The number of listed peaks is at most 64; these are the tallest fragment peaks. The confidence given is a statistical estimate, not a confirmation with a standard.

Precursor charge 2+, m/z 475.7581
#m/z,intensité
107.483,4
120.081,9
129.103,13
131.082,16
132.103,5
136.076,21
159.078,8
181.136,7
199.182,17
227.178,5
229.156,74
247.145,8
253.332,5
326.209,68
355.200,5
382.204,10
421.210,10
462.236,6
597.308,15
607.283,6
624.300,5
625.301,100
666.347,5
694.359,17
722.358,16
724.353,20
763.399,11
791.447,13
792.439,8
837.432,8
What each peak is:
mz,ion
132.103,y1 +L
229.156,y2 +P
326.209,y3 +P
462.236,b4
625.301,b5 +Y
722.358,b6 +P
597.308,a5
694.359,a6
120.081,imm(F)
136.076,imm(Y)
Possible identities: {"KEFGYPPL": "95%"}
Modifications: none
Molecular formula: C47H67N9O12
Theoretical neutral mass: 949.4909 Da
Error: +11.3 ppm
Share of listed intensity explained: 64%
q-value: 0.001
Neutral mass: 949.502 Da

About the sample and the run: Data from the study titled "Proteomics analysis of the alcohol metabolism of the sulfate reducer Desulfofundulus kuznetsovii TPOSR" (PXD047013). In terms of species, the sample is from Desulfofundulus sp. TPOSR. Sample conditions: strain: TPOSR (DSM 110707); genome: GCF_011393055.1; material: cells; treatment: methanol (20 mM) as electron donor; time: mid-exponential phase. The proteins underwent trypsin digestion. The peptide ions were fragmented by HCD; the mass spectrometer was Orbitrap Exploris 480.